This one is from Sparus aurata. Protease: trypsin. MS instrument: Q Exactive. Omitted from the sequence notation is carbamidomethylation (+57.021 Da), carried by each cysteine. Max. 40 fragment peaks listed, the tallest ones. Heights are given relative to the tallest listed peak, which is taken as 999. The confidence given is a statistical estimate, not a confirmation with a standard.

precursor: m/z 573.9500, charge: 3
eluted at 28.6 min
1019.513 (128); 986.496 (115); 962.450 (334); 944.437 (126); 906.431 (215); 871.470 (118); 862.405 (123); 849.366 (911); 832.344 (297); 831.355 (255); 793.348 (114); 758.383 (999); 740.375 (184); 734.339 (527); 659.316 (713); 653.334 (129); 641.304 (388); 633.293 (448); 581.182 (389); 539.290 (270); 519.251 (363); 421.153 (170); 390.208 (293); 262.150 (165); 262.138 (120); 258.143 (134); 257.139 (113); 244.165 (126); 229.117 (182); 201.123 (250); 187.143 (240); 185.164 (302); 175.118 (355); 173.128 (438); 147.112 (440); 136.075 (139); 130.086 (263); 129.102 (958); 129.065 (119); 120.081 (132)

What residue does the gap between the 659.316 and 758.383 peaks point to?
Taking the difference yields 99.067, in agreement with valine (V), residue mass 99.068.

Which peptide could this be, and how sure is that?
KPCATTVLDTNEQSR
Chance of being right: 0.99
Could also be: none in contention

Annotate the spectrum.
175.118: y(1) | 262.150: y(2) | 390.208: y(3) | 519.251: y(4) | 633.293: y(5) | 734.339: y(6) | 849.366: y(7) | 962.450: y(8) | 229.117: b(4) 2+ | 659.316: b(6) | 758.383: b(7) | 871.470: b(8) | 986.496: b(9) | 831.355: y(7)-H2O | 832.344: y(7)-NH3 | 944.437: y(8)-H2O | 641.304: b(6)-H2O | 740.375: b(7)-H2O | 173.128: internal TV-CO | 201.123: internal TV

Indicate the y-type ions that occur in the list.
y1, y2, y3, y4, y5, y6, y7 and y8.